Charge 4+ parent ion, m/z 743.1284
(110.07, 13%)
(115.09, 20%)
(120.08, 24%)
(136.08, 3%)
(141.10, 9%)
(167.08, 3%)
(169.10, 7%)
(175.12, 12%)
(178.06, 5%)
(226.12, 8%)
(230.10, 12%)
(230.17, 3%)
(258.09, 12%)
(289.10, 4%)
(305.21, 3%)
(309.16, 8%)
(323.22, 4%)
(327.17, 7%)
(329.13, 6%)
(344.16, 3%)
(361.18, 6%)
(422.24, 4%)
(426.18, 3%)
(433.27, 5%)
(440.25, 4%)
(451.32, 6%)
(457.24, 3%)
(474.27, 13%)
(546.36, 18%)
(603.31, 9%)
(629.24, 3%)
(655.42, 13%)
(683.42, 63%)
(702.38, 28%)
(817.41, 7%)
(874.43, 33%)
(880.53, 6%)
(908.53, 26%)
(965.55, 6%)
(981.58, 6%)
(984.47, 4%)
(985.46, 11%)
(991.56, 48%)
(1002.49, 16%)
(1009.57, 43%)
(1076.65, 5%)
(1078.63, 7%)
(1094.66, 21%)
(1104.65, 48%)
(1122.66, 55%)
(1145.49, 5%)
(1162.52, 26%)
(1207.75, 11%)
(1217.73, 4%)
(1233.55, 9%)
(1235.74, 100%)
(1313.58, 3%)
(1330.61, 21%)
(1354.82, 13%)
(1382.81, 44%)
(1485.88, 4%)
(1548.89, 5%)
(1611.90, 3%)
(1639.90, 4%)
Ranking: {"[TMTpro]-GALHPQTILFPC[Carbamidomethyl]PAC[Carbamidomethyl]QGDVELGER": "very strong"}
PTMs: a TMTpro tag on the N-terminus, carbamidomethylation on C12 and carbamidomethylation on C15
Formula: C123[13C]7H206N34[15N]2O39S2
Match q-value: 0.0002
Protein's organism: Rattus norvegicus
Residues whose order the peaks leave open: G1-A2, P5-Q6, P11-C12, G22-E23
Fragment annotation: 110.07 imm H | 120.08 imm F | 141.10 internal PA-CO | 169.10 internal PA | 175.12 y1 | 226.12 internal PQ | 230.10 internal PC[Carbamidomethyl]-CO | 258.09 internal PC[Carbamidomethyl] | 289.10 internal C[Carbamidomethyl]Q | 305.21 tag ion | 309.16 internal PQT-H2O | 327.17 internal PQT | 329.13 internal C[Carbamidomethyl]PA | 344.16 y3-NH3 | 361.18 y3 | 426.18 internal PC[Carbamidomethyl]PA | 433.27 b2 | 440.25 internal PQTI | 457.24 y4-NH3 | 474.27 y4 | 546.36 b3 | 603.31 y5 | 629.24 internal PAC[Carbamidomethyl]QGD | 655.42 a4 | 683.42 b4 | 702.38 y6 | 817.41 y7 | 874.43 y8 | 880.53 a6 | 908.53 b6 | 981.58 a7 | 984.47 y9-H2O | 985.46 y9-NH3 | 991.56 b7-H2O | 1002.49 y9 | 1009.57 b7 | 1094.66 a8 | 1104.65 b8-H2O | 1122.66 b8 | 1145.49 y10-NH3 | 1162.52 y10 | 1207.75 a9 | 1217.73 b9-H2O | 1233.55 y11 | 1235.74 b9 | 1313.58 y12-NH3 | 1330.61 y12 | 1354.82 a10 | 1382.81 b10 | 1611.90 a12 | 1639.90 b12

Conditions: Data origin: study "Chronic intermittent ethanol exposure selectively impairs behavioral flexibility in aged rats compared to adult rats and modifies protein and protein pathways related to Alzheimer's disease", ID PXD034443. Species: Rattus norvegicus. The sample: material: hippocampus; time: aged (70 weeks old at start); tmt mix: ethanol gavage and water gavage rats; fraction: 6. Digestion was done with trypsin. Source instrument: Q Exactive HF.